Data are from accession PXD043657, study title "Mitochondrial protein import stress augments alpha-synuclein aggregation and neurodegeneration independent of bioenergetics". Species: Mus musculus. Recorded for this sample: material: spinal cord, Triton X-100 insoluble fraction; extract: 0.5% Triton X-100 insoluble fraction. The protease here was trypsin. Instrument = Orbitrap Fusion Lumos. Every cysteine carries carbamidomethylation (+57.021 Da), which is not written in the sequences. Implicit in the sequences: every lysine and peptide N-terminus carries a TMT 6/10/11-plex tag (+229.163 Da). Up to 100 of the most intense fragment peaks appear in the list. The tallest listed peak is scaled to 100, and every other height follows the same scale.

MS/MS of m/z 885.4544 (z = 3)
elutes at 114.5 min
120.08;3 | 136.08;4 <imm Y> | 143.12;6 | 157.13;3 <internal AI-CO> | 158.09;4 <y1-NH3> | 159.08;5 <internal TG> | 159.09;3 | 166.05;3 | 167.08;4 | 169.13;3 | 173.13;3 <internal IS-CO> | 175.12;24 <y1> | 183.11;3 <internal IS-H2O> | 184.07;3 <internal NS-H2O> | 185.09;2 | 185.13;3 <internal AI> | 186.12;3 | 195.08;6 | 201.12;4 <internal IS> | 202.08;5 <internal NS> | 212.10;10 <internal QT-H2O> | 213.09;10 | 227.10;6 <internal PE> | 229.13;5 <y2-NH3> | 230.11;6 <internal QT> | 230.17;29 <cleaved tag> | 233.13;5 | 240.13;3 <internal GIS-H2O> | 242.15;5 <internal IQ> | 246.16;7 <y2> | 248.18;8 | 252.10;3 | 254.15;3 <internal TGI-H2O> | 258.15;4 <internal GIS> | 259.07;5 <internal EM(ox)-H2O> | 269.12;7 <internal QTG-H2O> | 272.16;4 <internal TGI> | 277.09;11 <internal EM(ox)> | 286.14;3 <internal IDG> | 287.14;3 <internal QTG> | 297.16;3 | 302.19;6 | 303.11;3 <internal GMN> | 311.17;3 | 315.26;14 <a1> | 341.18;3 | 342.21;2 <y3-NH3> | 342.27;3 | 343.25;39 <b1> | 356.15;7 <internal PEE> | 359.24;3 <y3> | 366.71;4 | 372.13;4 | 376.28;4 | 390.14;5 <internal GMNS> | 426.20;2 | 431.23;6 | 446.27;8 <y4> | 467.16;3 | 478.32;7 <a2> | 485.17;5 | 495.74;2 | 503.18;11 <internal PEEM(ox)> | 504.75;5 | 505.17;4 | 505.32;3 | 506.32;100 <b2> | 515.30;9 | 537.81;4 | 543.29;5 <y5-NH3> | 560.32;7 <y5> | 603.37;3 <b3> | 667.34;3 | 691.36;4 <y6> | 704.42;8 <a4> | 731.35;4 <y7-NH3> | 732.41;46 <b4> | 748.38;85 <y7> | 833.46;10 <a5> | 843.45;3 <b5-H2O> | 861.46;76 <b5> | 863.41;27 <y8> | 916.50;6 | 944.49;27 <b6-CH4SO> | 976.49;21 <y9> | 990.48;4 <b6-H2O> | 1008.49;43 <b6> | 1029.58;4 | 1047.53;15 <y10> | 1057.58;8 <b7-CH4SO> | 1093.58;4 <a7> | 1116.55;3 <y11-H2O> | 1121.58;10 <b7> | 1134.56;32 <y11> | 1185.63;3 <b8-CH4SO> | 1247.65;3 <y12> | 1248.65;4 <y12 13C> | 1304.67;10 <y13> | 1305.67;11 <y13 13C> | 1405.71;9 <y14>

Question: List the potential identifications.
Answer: IYPEEM(ox)IQTGISAIDGMNSIAR
Assignment confidence: confident

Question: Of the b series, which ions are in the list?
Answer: b1, b2, b3, b4, b5, b6 and b7.